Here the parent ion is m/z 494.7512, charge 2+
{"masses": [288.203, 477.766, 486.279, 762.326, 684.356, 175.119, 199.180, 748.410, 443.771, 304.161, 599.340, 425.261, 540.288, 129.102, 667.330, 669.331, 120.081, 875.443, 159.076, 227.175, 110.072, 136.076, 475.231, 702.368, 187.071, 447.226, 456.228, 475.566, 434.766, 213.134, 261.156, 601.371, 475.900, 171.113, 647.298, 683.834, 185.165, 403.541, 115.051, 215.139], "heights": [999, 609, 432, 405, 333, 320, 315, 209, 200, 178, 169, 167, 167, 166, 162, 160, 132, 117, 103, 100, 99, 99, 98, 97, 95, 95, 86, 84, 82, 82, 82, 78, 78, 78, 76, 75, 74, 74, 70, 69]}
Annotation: 175.12: y1 | 304.16: y2 | 647.30: y5 | 762.33: y6 | 227.18: b2 | 667.33: b6-H2O | 199.18: a2
ID: LLDIDDER (98%)
Mods: none; Chemical formula: C41H69N11O17; Theoretical neutral mass: 987.4873 Da; Precursor mass error: +0.6 ppm; Share of listed intensity explained: 22%; Bond coverage: 4 of 7; Protein's organism: Phaffia rhodozyma; Neutral mass: 987.488 Da; Order not fixed by the main ion series: I4-D6

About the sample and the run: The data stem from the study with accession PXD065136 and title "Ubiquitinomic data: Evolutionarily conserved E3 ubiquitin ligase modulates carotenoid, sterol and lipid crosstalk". The sample derives from Phaffia rhodozyma. Sample details: strain: CBS 6938; material: cells; time: 12 h culture; extract: K-ε-GG ubiquitin remnant peptide enrichment. The peptides come from proteins digested with trypsin. Fragmentation by HCD; spectra measured on Q Exactive HF-X.